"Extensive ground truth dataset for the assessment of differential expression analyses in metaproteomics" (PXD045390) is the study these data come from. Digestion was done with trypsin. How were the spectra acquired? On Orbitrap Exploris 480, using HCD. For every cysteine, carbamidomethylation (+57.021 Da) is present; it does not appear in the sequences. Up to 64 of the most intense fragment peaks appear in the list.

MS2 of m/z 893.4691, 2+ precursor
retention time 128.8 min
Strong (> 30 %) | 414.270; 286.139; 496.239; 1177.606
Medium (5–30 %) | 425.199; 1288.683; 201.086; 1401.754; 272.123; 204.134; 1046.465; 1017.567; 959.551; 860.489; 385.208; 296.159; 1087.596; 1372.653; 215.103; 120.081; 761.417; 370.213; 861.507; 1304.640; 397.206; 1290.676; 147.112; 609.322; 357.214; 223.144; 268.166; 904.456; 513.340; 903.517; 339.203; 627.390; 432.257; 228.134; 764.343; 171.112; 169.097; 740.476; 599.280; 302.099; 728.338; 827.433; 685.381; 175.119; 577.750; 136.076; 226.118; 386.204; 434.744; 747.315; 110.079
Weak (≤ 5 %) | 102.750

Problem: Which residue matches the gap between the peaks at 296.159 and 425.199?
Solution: The gap comes to 129.040. The residue that fits is glutamate (E), residue mass 129.043.

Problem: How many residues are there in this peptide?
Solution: It contains 16 residues.

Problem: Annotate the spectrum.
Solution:
- 147.112: y1
- 204.134: y2
- 414.270: y4
- 513.340: y5
- 627.390: y6
- 740.476: y7
- 903.517: y8
- 1017.567: y9
- 1177.606: y10
- 1290.676: y11
- 296.159: b3
- 425.199: b4
- 496.239: b5
- 609.322: b6
- 1046.465: b9
- 1372.653: b12
- 268.166: a3
- 397.206: a4
- 171.112: internal LG
- 201.086: internal AE
- 228.134: internal LN
- 272.123: internal AEA
- 136.076: imm(Y)

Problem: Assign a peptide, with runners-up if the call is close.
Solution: [Gln->pyro-Glu]-QLAEAICNYLNVPLGK (confidence 0.99)
Probably mixed in: VDAVIDDVVVLSEWVK (2+, m/z 893.48): b2 215.103, b3 286.139, b4 385.208, y3 432.257, y6 761.417, y7 860.489, y8 959.551, y11 1288.683, y12 1401.754